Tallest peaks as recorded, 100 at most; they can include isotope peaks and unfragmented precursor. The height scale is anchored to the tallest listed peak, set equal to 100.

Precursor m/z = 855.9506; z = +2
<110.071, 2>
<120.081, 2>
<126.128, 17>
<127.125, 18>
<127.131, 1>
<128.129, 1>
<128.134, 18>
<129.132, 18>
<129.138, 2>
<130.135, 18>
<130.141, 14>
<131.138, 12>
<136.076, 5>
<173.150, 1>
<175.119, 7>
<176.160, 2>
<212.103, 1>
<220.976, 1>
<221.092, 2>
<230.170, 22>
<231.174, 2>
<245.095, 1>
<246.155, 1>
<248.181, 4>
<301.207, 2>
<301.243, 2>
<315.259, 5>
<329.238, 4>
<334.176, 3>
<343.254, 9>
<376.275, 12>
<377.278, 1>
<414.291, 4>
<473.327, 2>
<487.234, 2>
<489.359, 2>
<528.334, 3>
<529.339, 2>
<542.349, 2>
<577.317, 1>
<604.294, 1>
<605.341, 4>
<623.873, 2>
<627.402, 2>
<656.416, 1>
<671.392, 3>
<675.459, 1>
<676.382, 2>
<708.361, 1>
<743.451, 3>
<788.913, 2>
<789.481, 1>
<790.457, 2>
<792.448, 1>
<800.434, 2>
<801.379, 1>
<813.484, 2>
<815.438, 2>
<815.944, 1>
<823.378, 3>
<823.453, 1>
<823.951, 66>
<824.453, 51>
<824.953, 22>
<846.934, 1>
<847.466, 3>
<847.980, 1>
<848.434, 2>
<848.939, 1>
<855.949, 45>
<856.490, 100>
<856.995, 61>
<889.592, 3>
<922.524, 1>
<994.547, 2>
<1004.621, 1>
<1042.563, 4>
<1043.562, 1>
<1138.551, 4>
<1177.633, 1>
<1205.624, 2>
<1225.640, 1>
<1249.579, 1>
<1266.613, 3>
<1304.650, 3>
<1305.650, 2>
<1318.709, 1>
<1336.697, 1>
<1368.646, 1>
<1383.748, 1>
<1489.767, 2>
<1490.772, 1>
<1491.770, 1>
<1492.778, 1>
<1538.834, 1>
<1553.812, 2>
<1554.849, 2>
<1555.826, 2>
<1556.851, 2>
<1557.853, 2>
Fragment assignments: 126.128 [tag reporter], 127.125 [tag reporter], 127.131 [tag reporter], 128.129 [tag reporter], 128.134 [tag reporter], 129.132 [tag reporter], 129.138 [tag reporter], 130.135 [tag reporter], 130.141 [tag reporter], 131.138 [tag reporter], 136.076 [imm Y], 175.119 [y_1], 230.170 [intact tag], 231.174 [intact tag 13C], 246.155 [y_2], 315.259 [a_1], 343.254 [b_1], 414.291 [b_2], 542.349 [b_3], 605.341 [y_5-CH4SO], 671.392 [b_4], 800.434 [b_5], 823.951 [prec-CH4SO²⁺], 824.453 [prec-CH4SO²⁺ 13C], 824.953 [prec-CH4SO²⁺ 13C2], 847.466 [y_7-CH4SO], 855.949 [prec²⁺], 1042.563 [b_7], 1043.562 [b_7 13C], 1177.633 [a_8], 1205.624 [b_8], 1304.650 [y_11-CH4SO], 1305.650 [y_11-CH4SO 13C], 1318.709 [b_9], 1368.646 [y_11]
Potential peptides:
* (tmt)-IAQEEIEYLM(ox)AR | 99%
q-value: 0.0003
Organism: Oceanidesulfovibrio marinus
Residues the ladder does not order: I6-E7

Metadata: Origin (species): Oceanidesulfovibrio marinus. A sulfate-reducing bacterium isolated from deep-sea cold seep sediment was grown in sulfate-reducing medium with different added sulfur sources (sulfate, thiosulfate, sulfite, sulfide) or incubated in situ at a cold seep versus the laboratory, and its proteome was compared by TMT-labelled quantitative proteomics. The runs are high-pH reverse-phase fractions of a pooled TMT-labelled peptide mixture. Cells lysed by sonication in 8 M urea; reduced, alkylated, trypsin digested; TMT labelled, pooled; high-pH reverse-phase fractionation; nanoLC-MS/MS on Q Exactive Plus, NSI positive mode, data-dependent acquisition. Sample details: run type: fraction series; strain: CS1; material: cells. The enzyme used for digestion was trypsin. Spectra from Q Exactive Plus, fragmentation method HCD.